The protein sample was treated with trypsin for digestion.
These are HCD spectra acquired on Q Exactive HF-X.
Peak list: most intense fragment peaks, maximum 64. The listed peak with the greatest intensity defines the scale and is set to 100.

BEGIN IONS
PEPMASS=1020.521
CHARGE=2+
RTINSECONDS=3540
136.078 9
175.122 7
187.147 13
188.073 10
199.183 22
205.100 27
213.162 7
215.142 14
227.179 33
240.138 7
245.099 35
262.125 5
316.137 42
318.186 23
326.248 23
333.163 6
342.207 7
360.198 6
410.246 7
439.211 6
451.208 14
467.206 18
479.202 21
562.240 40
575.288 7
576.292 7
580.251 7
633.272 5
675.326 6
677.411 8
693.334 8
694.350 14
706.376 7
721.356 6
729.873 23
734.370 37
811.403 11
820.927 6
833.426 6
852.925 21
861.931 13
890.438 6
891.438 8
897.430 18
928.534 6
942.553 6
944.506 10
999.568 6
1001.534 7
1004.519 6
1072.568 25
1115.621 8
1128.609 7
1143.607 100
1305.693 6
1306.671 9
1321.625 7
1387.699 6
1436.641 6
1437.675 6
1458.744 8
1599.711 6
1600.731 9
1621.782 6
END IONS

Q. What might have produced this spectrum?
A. ANSGHPGLPLGAAPM[+15.9949]AYTLW
Confidence: 0.98
Could also be: n/a

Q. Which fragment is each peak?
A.
  205.100 y1 +W
  318.186 y2 +L
  897.430 y7
  1306.671 y12
  467.206 b5
  734.370 b8 +PGL
  944.506 b10 +PL
  1001.534 b11 +G
  1072.568 b12 +A
  1143.607 b13 +A
  1387.699 b15 +PM[+15.9949]
  694.350 b15(2+)
  1458.744 b16 +A
  729.873 b16(2+)
  811.403 b17(2+) +Y
  861.931 b18(2+) +T
  833.426 y7-64
  721.356 b16-17(2+)
  852.925 b18-18(2+)
  439.211 a5
  706.376 a8
  187.147 internal TL-28
  215.142 internal TL
  240.138 internal AAP
  245.099 internal PM[+15.9949]
  316.137 internal APM[+15.9949]
  410.246 internal PLGAA
  479.202 internal PM[+15.9949]AY
  580.251 internal PM[+15.9949]AYT
  693.334 internal PM[+15.9949]AYTL
  136.078 immonium Y

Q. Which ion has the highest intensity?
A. Identity of m/z 1143.607: b13 - the first 13 residues (ANSGHPGLPLGAA), charge 1+.

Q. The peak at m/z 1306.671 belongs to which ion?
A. Peak at m/z 1306.671, assigned y12: the last 12 residues (PLGAAPMAYTLW), charge 1+.

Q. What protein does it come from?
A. Transketolase (tkt, A0A1D2K664, Brochothrix thermosphacta), residues 24 to 43.